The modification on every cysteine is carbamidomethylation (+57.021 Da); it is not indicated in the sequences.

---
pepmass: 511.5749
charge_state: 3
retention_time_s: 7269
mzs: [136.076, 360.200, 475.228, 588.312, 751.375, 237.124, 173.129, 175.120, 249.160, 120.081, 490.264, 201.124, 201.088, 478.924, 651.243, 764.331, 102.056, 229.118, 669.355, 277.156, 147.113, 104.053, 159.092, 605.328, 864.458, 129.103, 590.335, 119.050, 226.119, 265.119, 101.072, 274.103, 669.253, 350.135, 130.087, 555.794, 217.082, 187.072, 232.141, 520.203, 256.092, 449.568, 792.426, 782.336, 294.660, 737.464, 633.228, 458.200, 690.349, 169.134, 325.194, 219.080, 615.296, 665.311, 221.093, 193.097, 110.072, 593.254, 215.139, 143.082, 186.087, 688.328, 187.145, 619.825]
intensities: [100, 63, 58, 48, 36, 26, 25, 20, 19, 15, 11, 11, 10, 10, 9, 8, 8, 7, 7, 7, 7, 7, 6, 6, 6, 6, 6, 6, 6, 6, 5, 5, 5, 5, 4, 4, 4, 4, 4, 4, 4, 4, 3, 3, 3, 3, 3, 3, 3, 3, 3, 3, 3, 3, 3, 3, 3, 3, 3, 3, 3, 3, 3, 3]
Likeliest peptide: TYGESMLYLDGQR
Certainty: confident
Modified residues: none
Precursor mass error: +3.4 ppm
Bond coverage: 7 of 12
Protein: Acyl-coenzyme A thioesterase 9, mitochondrial (ACOT9, Q9Y305)
Protein positions: 408-420
Neutral mass: 1531.703 Da
Ion assignments: 175.120 is y1, 360.200 is y3, 475.228 is y4, 588.312 is y5, 294.660 is y5^2, 751.375 is y6, 864.458 is y7, 265.119 is b2, 669.253 is b6, 782.336 is b7, 458.200 is y4-17, 520.203 is b5-18, 651.243 is b6-18, 764.331 is b7-18, 237.124 is a2, 186.087 is int GQ, 187.072 is int GE, 193.097 is int YG-28, 201.124 is int LD-28, 217.082 is int ES, 219.080 is int SM, 221.093 is int YG, 229.118 is int LD, 249.160 is int LY-28, 256.092 is int GES-18, 274.103 is int GES, 277.156 is int LY, 350.135 is int YGE, 101.072 is imm. Q, 102.056 is imm. E, 104.053 is imm. M, 136.076 is imm. Y

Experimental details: The sample was prepared from Homo sapiens. Sample conditions: material: colorectal tissue, microdissected cells (FFPE); clinical group: adenoma. The proteins had been digested by trypsin. How were the ions fragmented? By HCD.